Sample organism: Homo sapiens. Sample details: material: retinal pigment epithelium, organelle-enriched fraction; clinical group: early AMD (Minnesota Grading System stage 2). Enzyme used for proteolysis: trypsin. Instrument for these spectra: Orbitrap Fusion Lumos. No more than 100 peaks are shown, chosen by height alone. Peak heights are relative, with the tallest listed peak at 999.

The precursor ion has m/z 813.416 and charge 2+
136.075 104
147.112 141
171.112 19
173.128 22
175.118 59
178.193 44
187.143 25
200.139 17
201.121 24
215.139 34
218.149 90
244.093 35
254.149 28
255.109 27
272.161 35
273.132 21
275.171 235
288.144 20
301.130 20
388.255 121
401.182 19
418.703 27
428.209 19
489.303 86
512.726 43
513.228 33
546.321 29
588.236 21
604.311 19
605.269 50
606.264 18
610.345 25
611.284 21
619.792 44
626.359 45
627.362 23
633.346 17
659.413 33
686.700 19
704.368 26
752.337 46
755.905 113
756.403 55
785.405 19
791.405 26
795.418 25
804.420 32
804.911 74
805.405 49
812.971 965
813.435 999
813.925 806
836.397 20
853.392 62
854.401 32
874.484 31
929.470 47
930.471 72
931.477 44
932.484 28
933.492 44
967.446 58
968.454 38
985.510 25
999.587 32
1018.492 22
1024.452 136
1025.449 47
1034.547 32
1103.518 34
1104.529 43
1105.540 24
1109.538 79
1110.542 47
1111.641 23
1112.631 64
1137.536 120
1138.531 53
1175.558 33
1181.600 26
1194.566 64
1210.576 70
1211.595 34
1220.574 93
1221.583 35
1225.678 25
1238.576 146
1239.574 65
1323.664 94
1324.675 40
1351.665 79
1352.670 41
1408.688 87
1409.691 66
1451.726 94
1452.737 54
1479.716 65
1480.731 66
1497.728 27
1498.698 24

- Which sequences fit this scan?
  * DREGFFTNGLTLGAK (0.99)

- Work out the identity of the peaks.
  147.112  y1
171.112  GL internal
187.143  LT-CO internal
200.139  y2-H2O
201.121  y2-NH3
215.139  LT internal
218.149  y2
254.149  GLT-H2O internal
255.109  b2-NH3
272.161  GLT internal
275.171  y3
388.255  y4
401.182  b3
489.303  y5
512.726  b9++
513.228  b9++ iso1
588.236  b5-NH3
605.269  b5
611.284  b11-NH3++
619.792  b11++
659.413  y7
752.337  b6
755.905  y14++
756.403  y14++ iso1
804.420  precursor-H2O++
804.911  precursor-NH3++
853.392  b7
854.401  b7 iso1
874.484  y9
967.446  b8
968.454  b8 iso1
1024.452  b9
1025.449  b9 iso1
1109.538  a10
1110.542  a10 iso1
1137.536  b10
1138.531  b10 iso1
1220.574  b11-H2O
1221.583  b11-H2O iso1
1225.678  y12
1238.576  b11
1239.574  b11 iso1
1323.664  a12
1324.675  a12 iso1
1351.665  b12
1352.670  b12 iso1
1408.688  b13
1409.691  b13 iso1
1451.726  a14
1452.737  a14 iso1
1479.716  b14
1480.731  b14 iso1

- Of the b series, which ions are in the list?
  b3, b5, b6, b7, b8, b9, b10, b11, b12, b13 and b14.